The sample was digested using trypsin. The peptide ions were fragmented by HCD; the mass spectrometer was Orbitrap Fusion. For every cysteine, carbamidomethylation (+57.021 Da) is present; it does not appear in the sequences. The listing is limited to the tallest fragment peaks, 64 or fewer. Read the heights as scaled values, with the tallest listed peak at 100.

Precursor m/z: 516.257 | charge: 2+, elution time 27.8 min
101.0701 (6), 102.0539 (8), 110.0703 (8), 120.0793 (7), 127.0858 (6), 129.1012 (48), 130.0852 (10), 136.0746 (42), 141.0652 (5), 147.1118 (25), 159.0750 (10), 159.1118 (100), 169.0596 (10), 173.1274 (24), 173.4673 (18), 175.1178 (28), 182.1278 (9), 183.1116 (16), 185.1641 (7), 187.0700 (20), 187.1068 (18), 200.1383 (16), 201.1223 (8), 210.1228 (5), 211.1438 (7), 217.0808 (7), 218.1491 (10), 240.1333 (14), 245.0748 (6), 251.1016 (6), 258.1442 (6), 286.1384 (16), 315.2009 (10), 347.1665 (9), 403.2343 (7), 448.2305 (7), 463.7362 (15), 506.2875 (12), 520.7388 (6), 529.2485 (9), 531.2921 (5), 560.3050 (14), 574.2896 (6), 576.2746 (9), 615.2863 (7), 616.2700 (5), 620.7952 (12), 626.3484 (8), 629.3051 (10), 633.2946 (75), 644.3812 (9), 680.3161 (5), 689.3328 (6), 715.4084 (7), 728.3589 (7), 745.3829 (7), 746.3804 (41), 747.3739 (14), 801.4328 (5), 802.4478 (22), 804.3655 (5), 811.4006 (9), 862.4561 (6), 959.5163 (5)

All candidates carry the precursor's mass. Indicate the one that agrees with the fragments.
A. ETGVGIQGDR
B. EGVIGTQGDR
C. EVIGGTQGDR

Answer: B

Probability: 99%
Peak annotations: y1 (175.1178), y3 (347.1665), y5 (576.2746), y6 (633.2946), y7 (746.3804), b2 (187.0700), b3 (286.1384), y6-H2O (615.2863), y6-NH3 (616.2700), y7-H2O (728.3589), b2-H2O (169.0596), a1 (102.0539), a2 (159.0750), a3 (258.1442), Q immonium (101.0701)